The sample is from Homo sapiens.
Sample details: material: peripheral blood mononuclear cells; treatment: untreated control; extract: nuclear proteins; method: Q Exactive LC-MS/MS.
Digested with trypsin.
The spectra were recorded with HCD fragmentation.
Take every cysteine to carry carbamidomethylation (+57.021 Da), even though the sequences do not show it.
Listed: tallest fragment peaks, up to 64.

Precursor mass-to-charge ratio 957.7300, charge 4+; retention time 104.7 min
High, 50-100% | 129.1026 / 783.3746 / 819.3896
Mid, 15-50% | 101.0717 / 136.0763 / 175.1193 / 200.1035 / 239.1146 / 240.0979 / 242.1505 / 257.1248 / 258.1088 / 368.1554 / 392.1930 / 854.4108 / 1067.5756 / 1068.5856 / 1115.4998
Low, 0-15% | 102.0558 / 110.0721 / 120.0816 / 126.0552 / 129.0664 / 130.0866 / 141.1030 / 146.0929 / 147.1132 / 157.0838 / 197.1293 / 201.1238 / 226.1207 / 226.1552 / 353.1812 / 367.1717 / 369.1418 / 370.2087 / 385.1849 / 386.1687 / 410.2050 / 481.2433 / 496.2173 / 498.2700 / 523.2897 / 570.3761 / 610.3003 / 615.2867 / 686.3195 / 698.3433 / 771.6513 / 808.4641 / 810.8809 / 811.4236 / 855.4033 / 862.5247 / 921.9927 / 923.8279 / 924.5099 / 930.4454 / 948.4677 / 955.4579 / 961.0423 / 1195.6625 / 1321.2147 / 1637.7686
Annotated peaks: 101.0717 Q immonium; 102.0558 E immonium; 110.0721 H immonium; 175.1193 y1; 200.1035 b2; 368.1554 int. QQE-H2O; 385.1849 int. QQQ; 386.1687 int. QQE; 392.1930 y7^2; 410.2050 int. QPPS; 523.2897 int. PPSQL; 615.2867 y5; 686.3195 y6; 698.3433 b6; 783.3746 y7; 810.8809 y15-NH3^2; 811.4236 b7; 819.3896 y15^2; 854.4108 y8; 924.5099 b8; 955.4579 y9; 1115.4998 y10; 1637.7686 y15
Peptide candidates:
- AQQEQLLLQKQLQ(deam)QQQQQPPSQLCTAPASSHER [10%]
- AQQEQLLLQKQ(deam)LQQQQQQPPSQLCTAPASSHER [10%]
- AQQEQLLLQKQLQQ(deam)QQQQPPSQLCTAPASSHER [10%]
- AQQEQLLLQKQLQQQ(deam)QQQPPSQLCTAPASSHER [10%]